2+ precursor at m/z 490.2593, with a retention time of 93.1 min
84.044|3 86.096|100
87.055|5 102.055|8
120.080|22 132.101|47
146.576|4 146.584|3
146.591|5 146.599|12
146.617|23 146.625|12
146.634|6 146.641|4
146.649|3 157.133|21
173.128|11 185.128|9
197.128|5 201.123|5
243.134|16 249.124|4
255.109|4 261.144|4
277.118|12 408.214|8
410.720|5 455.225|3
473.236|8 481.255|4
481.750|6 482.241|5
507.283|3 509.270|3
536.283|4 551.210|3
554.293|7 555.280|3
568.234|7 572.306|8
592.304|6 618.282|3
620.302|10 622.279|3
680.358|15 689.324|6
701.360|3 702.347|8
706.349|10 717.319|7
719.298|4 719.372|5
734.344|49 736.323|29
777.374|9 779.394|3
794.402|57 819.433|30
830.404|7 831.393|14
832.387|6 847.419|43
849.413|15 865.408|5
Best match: SLGNTVFEL (prob. 0.99)
Molecular formula: C44H70N10O15 | Matched intensity: 40% | Cleavages seen: 5 of 8 | Source protein: E3 ubiquitin-protein ligase Praja-2 (PJA2, O43164) | Protein positions: 196-204 | Taxon: Homo sapiens | Observed mass: 978.504 Da
Annotated peaks: 84.044 (imm E-H2O) | 86.096 (imm L/I) | 87.055 (imm N) | 102.055 (imm E) | 120.080 (imm F) | 132.101 (y1) | 173.128 (a2) | 201.123 (b2) | 243.134 (y2-H2O) | 261.144 (y2) | 408.214 (y3) | 455.225 (b5-H2O) | 473.236 (b5) | 481.255 (precursor-H2O^2+) | 481.750 (precursor-NH3^2+) | 507.283 (y4) | 554.293 (b6-H2O) | 555.280 (b6-NH3) | 572.306 (b6) | 701.360 (b7-H2O) | 702.347 (b7-NH3) | 719.372 (b7) | 779.394 (y7) | 830.404 (b8-H2O) | 831.393 (b8-NH3)

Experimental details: Material from Homo sapiens was analysed. Experimental condition: run type: fraction series; strain: SK-N-MC expressing HLA-A*02:01; material: cells; health: Ewing sarcoma; treatment: untreated; extract: HLA class I peptides (bb7.2 immunoprecipitation); fraction: 10. Protease digestion: not performed. The mass spectrometer was Orbitrap Fusion.